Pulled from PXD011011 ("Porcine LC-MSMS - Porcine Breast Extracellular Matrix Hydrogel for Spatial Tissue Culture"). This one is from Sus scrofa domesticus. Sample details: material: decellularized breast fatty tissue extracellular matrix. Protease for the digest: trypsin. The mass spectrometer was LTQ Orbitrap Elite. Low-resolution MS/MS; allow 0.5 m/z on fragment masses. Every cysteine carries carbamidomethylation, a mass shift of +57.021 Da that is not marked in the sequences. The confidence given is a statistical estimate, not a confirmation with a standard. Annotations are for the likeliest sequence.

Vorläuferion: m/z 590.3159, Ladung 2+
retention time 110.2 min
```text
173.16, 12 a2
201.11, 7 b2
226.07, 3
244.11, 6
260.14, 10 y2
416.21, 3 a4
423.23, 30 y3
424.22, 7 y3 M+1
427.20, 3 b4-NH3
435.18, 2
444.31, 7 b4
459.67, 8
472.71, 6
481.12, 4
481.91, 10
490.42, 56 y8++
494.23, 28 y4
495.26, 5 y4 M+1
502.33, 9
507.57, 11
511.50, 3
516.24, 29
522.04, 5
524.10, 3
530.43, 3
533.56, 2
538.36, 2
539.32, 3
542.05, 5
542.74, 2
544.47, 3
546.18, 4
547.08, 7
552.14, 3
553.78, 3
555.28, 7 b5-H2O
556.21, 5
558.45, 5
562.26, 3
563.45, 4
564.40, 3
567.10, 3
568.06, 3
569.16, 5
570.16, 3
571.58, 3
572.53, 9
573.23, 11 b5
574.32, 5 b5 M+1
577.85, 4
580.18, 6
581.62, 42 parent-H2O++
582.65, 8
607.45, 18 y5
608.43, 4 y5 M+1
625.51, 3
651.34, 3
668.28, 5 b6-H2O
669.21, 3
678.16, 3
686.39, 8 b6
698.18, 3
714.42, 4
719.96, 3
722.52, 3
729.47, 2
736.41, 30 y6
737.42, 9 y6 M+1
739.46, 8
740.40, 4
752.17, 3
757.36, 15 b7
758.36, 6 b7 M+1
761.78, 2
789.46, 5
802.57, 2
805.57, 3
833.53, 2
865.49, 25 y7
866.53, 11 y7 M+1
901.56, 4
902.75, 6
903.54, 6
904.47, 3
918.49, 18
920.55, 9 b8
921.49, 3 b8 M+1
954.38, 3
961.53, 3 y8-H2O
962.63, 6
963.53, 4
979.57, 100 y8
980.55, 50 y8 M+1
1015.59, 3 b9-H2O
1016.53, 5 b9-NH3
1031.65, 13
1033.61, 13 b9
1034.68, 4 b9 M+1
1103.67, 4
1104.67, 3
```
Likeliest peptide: SLNEELAYLK
Conf.: very strong, 99%
Molecular formula: C53H86N12O18
Explained intensity: 63%
Residues whose order the peaks leave open: S1-L2